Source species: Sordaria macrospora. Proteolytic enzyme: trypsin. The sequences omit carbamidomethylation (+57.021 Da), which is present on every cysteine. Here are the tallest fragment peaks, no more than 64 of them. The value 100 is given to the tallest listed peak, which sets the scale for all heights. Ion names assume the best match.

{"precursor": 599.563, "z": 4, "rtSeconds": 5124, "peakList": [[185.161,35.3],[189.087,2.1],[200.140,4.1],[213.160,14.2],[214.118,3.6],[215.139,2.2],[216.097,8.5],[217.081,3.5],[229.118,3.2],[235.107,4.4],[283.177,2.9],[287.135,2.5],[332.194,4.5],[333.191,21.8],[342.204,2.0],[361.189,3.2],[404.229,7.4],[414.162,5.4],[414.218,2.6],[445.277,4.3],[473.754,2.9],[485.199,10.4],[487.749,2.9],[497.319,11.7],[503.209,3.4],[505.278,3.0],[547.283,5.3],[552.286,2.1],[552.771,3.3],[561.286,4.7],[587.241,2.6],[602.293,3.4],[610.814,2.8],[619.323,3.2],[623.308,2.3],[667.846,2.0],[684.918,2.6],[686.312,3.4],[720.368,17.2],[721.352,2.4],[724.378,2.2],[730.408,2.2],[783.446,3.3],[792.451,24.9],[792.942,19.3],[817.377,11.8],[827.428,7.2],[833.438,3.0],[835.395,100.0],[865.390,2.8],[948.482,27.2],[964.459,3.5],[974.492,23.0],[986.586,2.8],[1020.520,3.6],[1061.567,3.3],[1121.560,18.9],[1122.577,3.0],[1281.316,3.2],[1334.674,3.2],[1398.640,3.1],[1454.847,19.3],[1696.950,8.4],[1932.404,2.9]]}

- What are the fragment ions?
  333.191: y(2) +WK, 404.229: y(3) +A, 505.278: y(4) +T, 619.323: y(5) +N, 720.368: y(6) +T, 835.395: y(7) +D, 948.482: y(8) +L, 1061.567: y(9) +L, 827.428: b(8), 414.218: b(8)++, 974.492: b(9) +F, 487.749: b(9)++, 1121.560: b(10) +F, 561.286: b(10)++, 610.814: b(11)++ +V, 1334.674: b(12) +N, 667.846: b(12)++, 724.378: b(13)++ +L, 602.293: y(5)-NH3, 817.377: y(7)-H2O, 552.286: b(10)-H2O++, 552.771: b(10)-NH3++, 189.087: int(DT-CO), 214.118: int(VN), 215.139: int(LT), 216.097: int(TN), 217.081: int(DT), 229.118: int(LD), 283.177: int(PGK), 287.135: int(NTA), 342.204: int(LLD), 361.189: int(FVN)

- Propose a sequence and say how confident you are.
  TPGKLTNDFFVNLLDTNTAWK (prob. 99%)